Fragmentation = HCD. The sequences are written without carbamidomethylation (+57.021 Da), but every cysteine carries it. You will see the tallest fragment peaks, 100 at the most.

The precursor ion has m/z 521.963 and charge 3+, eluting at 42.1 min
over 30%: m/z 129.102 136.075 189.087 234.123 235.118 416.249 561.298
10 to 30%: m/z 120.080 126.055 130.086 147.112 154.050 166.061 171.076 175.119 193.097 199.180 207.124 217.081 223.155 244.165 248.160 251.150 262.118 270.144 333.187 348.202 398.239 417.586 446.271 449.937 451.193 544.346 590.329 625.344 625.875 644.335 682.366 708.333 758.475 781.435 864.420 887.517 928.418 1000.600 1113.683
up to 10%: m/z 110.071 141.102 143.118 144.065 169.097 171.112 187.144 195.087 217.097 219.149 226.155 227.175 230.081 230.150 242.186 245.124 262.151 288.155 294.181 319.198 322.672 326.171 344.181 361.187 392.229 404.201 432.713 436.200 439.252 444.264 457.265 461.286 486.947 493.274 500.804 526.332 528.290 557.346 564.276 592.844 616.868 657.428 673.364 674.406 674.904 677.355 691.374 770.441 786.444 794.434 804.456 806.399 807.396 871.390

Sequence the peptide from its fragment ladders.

Converting the precursor at m/z 521.963 (3+) to neutral mass gives 1562.867 Da.

y series, read from the C-terminus, beginning at water plus a proton (19.018):
y1 147.112: +128.094 = K
y2 248.160: +101.048 = T
y3 319.198: +71.038 = A
y4 416.249: +97.051 = P
y5 544.346: +128.097 = K
y6 657.428: +113.082 = L/I
y7 758.475: +101.047 = T
y8 887.517: +129.042 = E
y9 1000.600: +113.083 = L/I
y10 1113.683: +113.083 = L/I
Whole peptide (MH+) minus the last y ion: 450.19 = a gap (residues unknown)

b ladder from the N-terminus, baseline proton = 1.007:
b2 217.081: +216.074 = a gap consistent with D + T, or E + S
b4 451.193: +234.112 = a gap consistent with A + Y, or F + S, or H + P
b5 564.276: +113.083 = L/I
b6 677.355: +113.079 = L/I
b7 806.399: +129.044 = E

Partial sequence: <216.074><234.112>LLETLKPATK. I and L are not distinguished.

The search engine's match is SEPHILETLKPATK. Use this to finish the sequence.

Gap 216.074 -> SE (216.075)
Gap 234.112 -> PH (234.112)
Peptide mass: 1562.867 Da (calculated).

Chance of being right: 0.99
Fragment ions:
147.112: y1
248.160: y2
319.198: y3
416.249: y4
544.346: y5
657.428: y6
758.475: y7
887.517: y8
444.264: y8^2+
1000.600: y9
500.804: y9^2+
1113.683: y10
557.346: y10^2+
625.875: y11^2+
417.586: y11^3+
674.406: y12^2+
449.937: y12^3+
217.081: b2
451.193: b4
564.276: b5
677.355: b6
806.399: b7
129.102: y1-18
130.086: y1-17
230.150: y2-18
398.239: y4-18
526.332: y5-18
616.868: y11-18^2+
217.097: b4-18^2+
189.087: a2
270.144: int(PAT)
326.171: int(LET-18)
344.181: int(LET)
348.202: int(PHI)
457.265: int(ILET)
461.286: int(PHIL)
493.274: int(HILE)
590.329: int(PHILE)
691.374: int(PHILET)
110.071: H immonium
674.904: y12^2+ iso1
Looks chimeric with: NFVGPPHFK (2+), giving b2 262.118, y2 294.181, b3 361.187, y4 528.290, y5 625.344, y6 682.366, y7 781.435